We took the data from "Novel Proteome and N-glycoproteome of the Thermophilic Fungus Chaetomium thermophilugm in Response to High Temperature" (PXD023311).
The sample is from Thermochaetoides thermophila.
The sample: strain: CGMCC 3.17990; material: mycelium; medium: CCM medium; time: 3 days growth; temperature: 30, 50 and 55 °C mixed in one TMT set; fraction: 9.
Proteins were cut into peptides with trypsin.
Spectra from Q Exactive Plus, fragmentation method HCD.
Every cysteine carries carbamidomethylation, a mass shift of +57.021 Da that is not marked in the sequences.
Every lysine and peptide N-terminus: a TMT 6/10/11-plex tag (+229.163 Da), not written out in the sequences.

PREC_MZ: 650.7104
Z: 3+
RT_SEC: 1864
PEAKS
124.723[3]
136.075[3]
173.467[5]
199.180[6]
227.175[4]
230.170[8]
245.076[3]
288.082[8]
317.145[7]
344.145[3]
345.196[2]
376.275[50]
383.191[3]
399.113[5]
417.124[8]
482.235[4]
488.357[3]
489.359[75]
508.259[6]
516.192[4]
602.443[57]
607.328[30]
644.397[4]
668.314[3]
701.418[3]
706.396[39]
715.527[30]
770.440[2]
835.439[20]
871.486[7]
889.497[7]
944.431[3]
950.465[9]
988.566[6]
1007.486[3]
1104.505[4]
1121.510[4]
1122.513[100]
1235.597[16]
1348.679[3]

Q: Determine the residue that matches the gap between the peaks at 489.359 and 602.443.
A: Here the gap is 113.084, a match for leucine or isoleucine (L/I) with its residue mass of 113.084.

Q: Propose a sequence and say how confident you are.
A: DYVVEDGDILLIK
Match confidence: 0.99
Competing matches: none

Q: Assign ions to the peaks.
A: 136.075 -> immonium Y, 199.180 -> internal-IL-CO, 227.175 -> internal-IL, 230.170 -> whole tag, 245.076 -> internal-ED, 288.082 -> internal-DGD, 344.145 -> internal-VED, 345.196 -> b1, 376.275 -> y1, 417.124 -> internal-EDGD, 489.359 -> y2, 508.259 -> b2, 602.443 -> y3, 607.328 -> b3, 706.396 -> b4, 715.527 -> y4, 835.439 -> b5, 950.465 -> b6, 1007.486 -> b7, 1104.505 -> b8-H2O, 1122.513 -> b8, 1235.597 -> b9, 1348.679 -> b10